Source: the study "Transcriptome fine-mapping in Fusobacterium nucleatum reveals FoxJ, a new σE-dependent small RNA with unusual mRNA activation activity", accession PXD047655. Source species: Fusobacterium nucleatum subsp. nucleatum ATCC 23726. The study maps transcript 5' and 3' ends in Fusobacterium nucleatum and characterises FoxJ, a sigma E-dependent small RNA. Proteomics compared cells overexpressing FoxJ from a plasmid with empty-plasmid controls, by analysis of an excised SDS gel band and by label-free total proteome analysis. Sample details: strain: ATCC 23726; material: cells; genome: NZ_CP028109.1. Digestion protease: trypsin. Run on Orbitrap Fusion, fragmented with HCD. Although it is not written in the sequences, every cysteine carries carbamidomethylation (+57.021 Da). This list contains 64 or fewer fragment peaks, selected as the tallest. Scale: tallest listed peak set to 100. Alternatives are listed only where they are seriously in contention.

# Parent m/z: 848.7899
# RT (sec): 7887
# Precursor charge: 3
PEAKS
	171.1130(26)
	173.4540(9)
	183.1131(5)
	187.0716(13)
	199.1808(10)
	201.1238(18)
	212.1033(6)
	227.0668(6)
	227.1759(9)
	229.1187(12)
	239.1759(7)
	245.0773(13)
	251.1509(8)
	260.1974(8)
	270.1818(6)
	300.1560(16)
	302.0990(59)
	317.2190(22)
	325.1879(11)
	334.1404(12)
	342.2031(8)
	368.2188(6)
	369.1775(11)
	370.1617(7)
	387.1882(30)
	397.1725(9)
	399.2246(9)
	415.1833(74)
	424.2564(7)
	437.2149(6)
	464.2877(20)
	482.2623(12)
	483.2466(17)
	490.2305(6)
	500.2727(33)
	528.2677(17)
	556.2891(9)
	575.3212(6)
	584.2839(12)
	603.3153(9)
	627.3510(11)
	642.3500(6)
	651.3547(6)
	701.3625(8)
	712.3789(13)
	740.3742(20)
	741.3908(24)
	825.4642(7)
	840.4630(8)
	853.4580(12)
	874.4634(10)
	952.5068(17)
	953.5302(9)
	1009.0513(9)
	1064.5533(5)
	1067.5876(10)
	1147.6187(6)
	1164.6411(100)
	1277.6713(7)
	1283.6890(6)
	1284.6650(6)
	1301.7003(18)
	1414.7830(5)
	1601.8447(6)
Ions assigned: 260.20 (y2 +IK), 317.22 (y3 +G), 464.29 (y4 +F), 627.35 (y5 +Y), 741.39 (y6 +N), 840.46 (y7 +V), 1067.59 (y9 +NL), 1164.64 (y10 +P), 1301.70 (y11 +H), 651.35 (y11(2+)), 1414.78 (y12 +L), 874.46 (y15(2+) +FGE), 952.51 (y17(2+) +GV), 1009.05 (y18(2+) +I), 171.11 (b2 +IG), 300.16 (b3 +E), 415.18 (b4 +D), 528.27 (b5 +I), 1147.62 (y10-NH3), 1284.67 (y11-NH3), 397.17 (b4-H2O), 387.19 (a4), 500.27 (a5), 187.07 (internal GE), 199.18 (internal II-CO), 201.12 (internal DI-CO), 212.10 (internal PN), 227.07 (internal ED-H2O), 227.18 (internal II), 229.12 (internal DI), 245.08 (internal ED), 251.15 (internal LH), 270.18 (internal IGV), 302.10 (internal GED), 325.19 (internal PNL), 334.14 (internal FGE), 342.20 (internal DII), 399.22 (internal DIIG), 424.26 (internal PNLV), 437.21 (internal GELH), 701.36 (internal PNLVNY)
Assignment: IGEDIIGVFGELHPNLVNYFGIK (prob. 0.99)
Modified residues: none
Elemental formula: C120H182N28O33
Error: +2.1 ppm
Matched intensity: 77%
Cleavages seen: 16 of 22
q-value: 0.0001
Protein: Phenylalanine--tRNA ligase beta subunit (pheT, Q8RHB5)
Protein positions: 655-677
Neutral mass: 2543.348 Da